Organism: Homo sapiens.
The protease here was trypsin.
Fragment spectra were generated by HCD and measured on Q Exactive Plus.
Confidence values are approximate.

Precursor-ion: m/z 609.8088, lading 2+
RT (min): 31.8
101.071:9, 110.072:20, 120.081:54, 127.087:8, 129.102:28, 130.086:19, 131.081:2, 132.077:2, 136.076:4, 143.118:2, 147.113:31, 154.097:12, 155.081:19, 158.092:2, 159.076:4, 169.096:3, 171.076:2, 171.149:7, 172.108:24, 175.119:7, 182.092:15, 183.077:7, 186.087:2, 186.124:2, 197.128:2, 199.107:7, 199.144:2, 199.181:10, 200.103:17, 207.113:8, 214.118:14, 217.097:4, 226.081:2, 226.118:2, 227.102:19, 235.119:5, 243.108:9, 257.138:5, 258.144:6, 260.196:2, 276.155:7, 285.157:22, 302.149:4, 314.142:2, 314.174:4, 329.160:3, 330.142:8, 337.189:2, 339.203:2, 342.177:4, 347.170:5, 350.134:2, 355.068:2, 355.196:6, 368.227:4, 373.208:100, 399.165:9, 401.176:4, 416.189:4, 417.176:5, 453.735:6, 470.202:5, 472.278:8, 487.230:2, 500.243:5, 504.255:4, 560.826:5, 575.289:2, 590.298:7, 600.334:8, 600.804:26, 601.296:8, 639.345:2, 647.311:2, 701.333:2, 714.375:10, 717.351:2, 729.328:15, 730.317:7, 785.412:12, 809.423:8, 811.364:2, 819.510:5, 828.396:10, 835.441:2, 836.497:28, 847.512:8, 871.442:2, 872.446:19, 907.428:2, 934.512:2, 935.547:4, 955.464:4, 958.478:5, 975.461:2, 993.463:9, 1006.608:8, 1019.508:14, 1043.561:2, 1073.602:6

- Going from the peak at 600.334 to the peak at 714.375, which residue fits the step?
  A gap of 114.041 fits asparagine (N), residue mass 114.043.

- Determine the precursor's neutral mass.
  1217.603 Da, calculated as (m/z − 1.00728) × 2.

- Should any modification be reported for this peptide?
  No, none.

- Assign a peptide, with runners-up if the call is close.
  QAFSANQVPEK
P(correct): 99%

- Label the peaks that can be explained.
  a1 (101.071), immonium F (120.081), y1-H2O (129.102), y1-NH3 (130.086), int SA-CO (131.081), y1 (147.113), int AN-CO (158.092), int SA (159.076), a2 (172.108), b2-H2O (182.092), b2-NH3 (183.077), int AN (186.087), int VP (197.128), int PE-CO (199.107), b2 (200.103), int PE (227.102), int NQ (243.108), y2-H2O (258.144), y2 (276.155), b3-H2O (329.160), b3-NH3 (330.142), int NQV (342.177), b3 (347.170), y3-H2O (355.196), y3 (373.208), int SANQ (401.176), b4-H2O (416.189), b4-NH3 (417.176), y4 (472.278), b5-H2O (487.230), y5 (600.334), p-H2O(2+) (600.804), p-NH3(2+) (601.296), y6 (714.375), b7-H2O (729.328), b7-NH3 (730.317), y7 (785.412), b8-H2O (828.396), y8 (872.446), y9 (1019.508)
Likely also present: VNAVPRPIPEK (2+), giving b2 (214.118), b3 (285.157), y7 (836.497), b8 (847.512), y9 (1006.608), b10 (1073.602)